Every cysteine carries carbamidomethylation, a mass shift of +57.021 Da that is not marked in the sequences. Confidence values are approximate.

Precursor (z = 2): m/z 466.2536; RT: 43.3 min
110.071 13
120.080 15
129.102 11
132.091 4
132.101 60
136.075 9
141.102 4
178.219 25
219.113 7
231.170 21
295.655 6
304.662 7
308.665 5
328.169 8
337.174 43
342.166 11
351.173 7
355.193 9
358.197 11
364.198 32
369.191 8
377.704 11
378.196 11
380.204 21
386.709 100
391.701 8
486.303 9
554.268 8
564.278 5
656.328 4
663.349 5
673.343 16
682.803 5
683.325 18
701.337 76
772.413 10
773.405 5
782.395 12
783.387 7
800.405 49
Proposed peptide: HK[+114.0429]SSFVI (confidence 0.98)
Molecular formula: C42H66N12O12; Theoretical neutral mass: 930.4923 Da; Cleavages seen: 4 of 6; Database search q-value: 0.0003; Stretches of unproven order: H1-K2
Peak annotations:
110.071 13 immonium H
120.080 15 immonium F
129.102 11 unassigned
132.091 4 unassigned
132.101 60 y1
136.075 9 unassigned
141.102 4 unassigned
178.219 25 unassigned
219.113 7 unassigned
231.170 21 y2
295.655 6 unassigned
304.662 7 unassigned
308.665 5 unassigned
328.169 8 unassigned
337.174 43 unassigned
342.166 11 b5-H2O 2+
351.173 7 b5 2+
355.193 9 unassigned
358.197 11 unassigned
364.198 32 unassigned
369.191 8 unassigned
377.704 11 unassigned
378.196 11 unassigned
380.204 21 b2
386.709 100 unassigned
391.701 8 b6-H2O 2+
486.303 9 unassigned
554.268 8 b4
564.278 5 int K[+114.0429]SSF
656.328 4 unassigned
663.349 5 unassigned
673.343 16 a5
682.803 5 unassigned
683.325 18 b5-H2O
701.337 76 b5
772.413 10 a6
773.405 5 unassigned
782.395 12 b6-H2O
783.387 7 unassigned
800.405 49 b6

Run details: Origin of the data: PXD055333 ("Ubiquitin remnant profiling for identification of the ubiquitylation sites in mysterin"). The sample analysed here came from Homo sapiens. Recorded for this sample: strain: HEK293T; material: cells; extract: K-ε-GG ubiquitin remnant peptide enrichment. Digestion was done with trypsin. Acquired on Orbitrap Fusion Lumos with HCD.